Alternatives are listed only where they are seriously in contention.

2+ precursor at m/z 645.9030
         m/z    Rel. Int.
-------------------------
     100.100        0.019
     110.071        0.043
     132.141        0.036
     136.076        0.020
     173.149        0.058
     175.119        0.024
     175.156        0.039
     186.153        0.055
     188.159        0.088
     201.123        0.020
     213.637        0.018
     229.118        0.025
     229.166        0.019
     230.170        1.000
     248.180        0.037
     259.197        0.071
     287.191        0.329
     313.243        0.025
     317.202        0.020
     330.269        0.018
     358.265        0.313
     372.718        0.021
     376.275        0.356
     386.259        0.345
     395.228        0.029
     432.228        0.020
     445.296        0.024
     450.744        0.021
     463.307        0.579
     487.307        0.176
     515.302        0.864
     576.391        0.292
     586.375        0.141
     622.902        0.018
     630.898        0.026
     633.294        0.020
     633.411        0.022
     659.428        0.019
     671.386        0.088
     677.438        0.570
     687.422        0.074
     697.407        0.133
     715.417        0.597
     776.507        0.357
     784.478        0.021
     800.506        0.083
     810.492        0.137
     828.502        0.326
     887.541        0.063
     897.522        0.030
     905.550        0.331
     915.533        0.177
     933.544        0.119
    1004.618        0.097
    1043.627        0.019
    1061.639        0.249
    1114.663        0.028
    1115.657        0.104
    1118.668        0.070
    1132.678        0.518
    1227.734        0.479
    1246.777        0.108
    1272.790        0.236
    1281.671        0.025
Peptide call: [TMT6plex]-GVEVTISK[TMT6plex]
Confidence in the match: 0.99
Modifications: a TMT 6/10/11-plex tag on the N-terminus and a TMT 6/10/11-plex tag on K8
Chemical formula: C52[13C]8H105N11[15N]2O17
Monoisotopic mass: 1289.7960 Da
Precursor error: -3.6 ppm
Bonds covered: 7 of 7
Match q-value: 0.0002
Protein: Adapter protein MecA (mecA, P60184)
Protein positions: 70-77
Species: Staphylococcus aureus
Neutral mass: 1289.791 Da
Matched peaks: {"376.275": "y(1)", "463.307": "y(2)", "576.391": "y(3)", "677.438": "y(4)", "776.507": "y(5)", "905.550": "y(6)", "1004.618": "y(7)", "287.191": "b(1)", "386.259": "b(2)", "515.302": "b(3)", "715.417": "b(5)", "828.502": "b(6)", "915.533": "b(7)", "445.296": "y(2)-H2O", "659.428": "y(4)-H2O", "887.541": "y(6)-H2O", "697.407": "b(5)-H2O", "810.492": "b(6)-H2O", "897.522": "b(7)-H2O", "259.197": "a(1)", "358.265": "a(2)", "487.307": "a(3)", "687.422": "a(5)", "800.506": "a(6)", "201.123": "internal VT", "229.118": "internal VE", "230.170": "tag ion"}

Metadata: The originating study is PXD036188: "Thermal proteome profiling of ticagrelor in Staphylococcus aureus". Derived from Staphylococcus aureus. The sample: tmt mix: ticagrelor doses and temperatures (2D thermal proteome profiling). Protein digestion was performed with trypsin. The instrument was Q Exactive.